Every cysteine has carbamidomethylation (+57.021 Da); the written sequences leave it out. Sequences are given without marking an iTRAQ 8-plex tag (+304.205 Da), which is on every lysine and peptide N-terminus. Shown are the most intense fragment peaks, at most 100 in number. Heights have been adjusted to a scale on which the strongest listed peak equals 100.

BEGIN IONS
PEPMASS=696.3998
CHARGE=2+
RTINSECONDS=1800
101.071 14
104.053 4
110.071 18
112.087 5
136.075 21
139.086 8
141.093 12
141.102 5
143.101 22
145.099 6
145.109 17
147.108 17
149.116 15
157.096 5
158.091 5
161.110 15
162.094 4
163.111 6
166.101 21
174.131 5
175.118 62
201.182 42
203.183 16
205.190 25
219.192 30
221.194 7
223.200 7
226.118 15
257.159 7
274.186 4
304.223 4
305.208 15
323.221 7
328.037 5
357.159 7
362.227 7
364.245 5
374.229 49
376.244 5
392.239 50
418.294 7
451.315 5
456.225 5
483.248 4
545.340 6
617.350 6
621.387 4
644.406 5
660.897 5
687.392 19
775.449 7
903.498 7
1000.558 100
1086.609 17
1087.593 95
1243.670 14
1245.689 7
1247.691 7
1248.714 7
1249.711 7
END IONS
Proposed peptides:
#1 SPQMVSAIVR: 0.99
Theoretical neutral mass: 1390.7909 Da
Precursor mass error: -4.2 ppm
Identified fragments: immonium Q 101.071; immonium M 104.053; immonium R-NH3 112.087; y1-NH3 158.091; y1 175.118; y2-NH3 257.159; y2 274.186; int. PQM 357.159; a1 364.245; b1 392.239; int. PQMV 456.225; y5 545.340; b3 617.350; y6 644.406; prec-H2O 2+ 687.392; y7 775.449; y8 903.498; y9 1000.558

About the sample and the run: The peptides come from proteins digested with trypsin. Spectra were acquired on Q Exactive.